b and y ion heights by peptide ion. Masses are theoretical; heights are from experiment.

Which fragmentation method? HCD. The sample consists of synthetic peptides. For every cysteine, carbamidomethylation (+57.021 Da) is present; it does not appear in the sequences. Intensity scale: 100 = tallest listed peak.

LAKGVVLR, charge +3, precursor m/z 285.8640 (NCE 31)
175.1190  44 "y1";
185.1284  2 "b2";
272.1843  2 "y5 2+";
288.2030  52 "y2";
313.2234  1 "b3";
336.2318  8 "y6 2+";
370.2449  12 "b4";
387.2714  28 "y3";
469.3133  5 "b5";
486.3398  7 "y4";
543.3613  100 "y5";
671.4563  3 "y6"

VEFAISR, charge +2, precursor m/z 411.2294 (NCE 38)
175.1190  40 "y1";
229.1183  34 "b2";
262.1510  23 "y2";
375.2350  27 "y3";
376.1867  1 "b3";
446.2722  52 "y4";
593.3406  100 "y5";
722.3832  33 "y6"

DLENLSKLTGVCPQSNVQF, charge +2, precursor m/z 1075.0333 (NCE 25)
229.1183  4 "b2";
294.1448  33 "y2";
358.1609  4 "b3";
393.2133  6 "y3";
472.2038  10 "b4";
507.2562  3 "y4";
585.2878  23 "b5";
594.2882  4 "y5";
672.3199  11 "b6";
800.4149  5 "b7";
819.3995  69 "y7";
913.4989  29 "b8";
928.4645  30 "b17 2+";
979.4302  100 "y8";
992.4938  9 "b18 2+";
1014.5466  32 "b9";
1071.5681  9 "b10";
1135.5200  20 "y10";
1170.6365  74 "b11";
1236.5677  9 "y11";
1330.6671  28 "b12"

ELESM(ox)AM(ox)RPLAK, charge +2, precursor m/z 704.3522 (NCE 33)
147.1128  77 "y1";
218.1499  55 "y2";
243.1339  100 "b2";
372.1765  23 "b3";
428.2867  66 "y4";
518.7675  45 "y9 2+";
583.2888  25 "y10 2+";
584.3879  43 "y5";
731.4233  34 "y6";
802.4604  55 "y7";
949.4958  27 "y8";
1036.5278  64 "y9";
1165.5704  34 "y10"

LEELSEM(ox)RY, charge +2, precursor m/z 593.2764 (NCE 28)
182.0812  2 "y1";
243.1339  100 "b2";
338.1823  5 "y2";
351.1498  6 "y5 2+";
372.1765  51 "b3";
407.6918  4 "y6 2+";
472.2131  3 "y7 2+";
502.7395  2 "b8 2+";
536.7344  2 "y8 2+";
572.2926  1 "b5";
614.2603  14 "y4";
701.2923  54 "y5";
814.3763  27 "y6";
943.4189  48 "y7";
1072.4615  11 "y8"

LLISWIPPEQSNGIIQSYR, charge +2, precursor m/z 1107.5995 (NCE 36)
175.1190  11 "y1";
227.1754  38 "b2";
338.1823  2 "y2";
425.2143  3 "y3";
427.2915  7 "b4";
553.2729  7 "y4";
613.3708  8 "b5";
666.3569  8 "y5";
696.3493  6 "y12 2+";
744.8757  32 "y13 2+";
779.4410  1 "y6";
836.4625  8 "y7";
950.5054  5 "y8";
1037.5375  7 "y9";
1165.5961  12 "y10";
1294.6385  7 "y11";
1391.6914  16 "y12";
1488.7441  100 "y13";
1601.8282  6 "y14"

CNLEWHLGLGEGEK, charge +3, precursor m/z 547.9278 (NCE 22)
275.0808  38 "b2";
388.1649  12 "b3";
420.6765  25 "b6 2+";
470.2484  12 "y9 2+";
477.2185  25 "b7 2+";
517.2075  12 "b4";
563.2880  75 "y10 2+";
627.8093  62 "y11 2+";
684.3513  100 "y12 2+";
689.3464  38 "y7";
741.3728  25 "y13 2+";
802.4305  25 "y8"

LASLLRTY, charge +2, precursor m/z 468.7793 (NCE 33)
182.0812  4 "y1";
185.1284  22 "b2";
272.1605  6 "b3";
283.1288  2 "y2";
439.2299  8 "y3";
552.3140  31 "y4";
654.4297  2 "b6";
665.3981  14 "y5";
752.4301  100 "y6";
823.4672  38 "y7"

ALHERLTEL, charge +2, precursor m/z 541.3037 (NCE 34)
132.1019  12 "y1";
185.1284  5 "b2";
304.1692  6 "b5 2+";
322.1874  11 "b3";
411.2350  7 "b7 2+";
449.2431  100 "y7 2+";
475.7563  10 "b8 2+";
505.7851  13 "y8 2+";
607.3311  3 "b5";
631.3774  13 "y5";
720.4152  4 "b6";
760.4199  38 "y6";
897.4789  45 "y7";
950.5054  7 "b8"

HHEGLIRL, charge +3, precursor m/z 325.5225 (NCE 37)
132.1019  2 "y1";
138.0662  22 "b2 2+";
202.5875  8 "b3 2+";
231.0982  7 "b4 2+";
275.1251  87 "b2";
288.2030  100 "y2";
401.2871  55 "y3";
404.1677  2 "b3";
461.1891  6 "b4";
514.3712  8 "y4";
571.3926  7 "y5";
574.2732  1 "b5"

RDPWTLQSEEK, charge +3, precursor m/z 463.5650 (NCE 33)
147.1128  62 "y1";
203.1026  2 "y3 2+";
272.1353  85 "b2";
276.1554  44 "y2";
278.1373  15 "b4 2+";
367.1900  3 "y6 2+";
369.1881  37 "b3";
405.1980  12 "y3";
492.2300  100 "y4";
555.2674  70 "b4";
620.2886  83 "y5";
656.3151  85 "b5";
733.3727  63 "y6";
769.3992  15 "b6";
834.4203  28 "y7"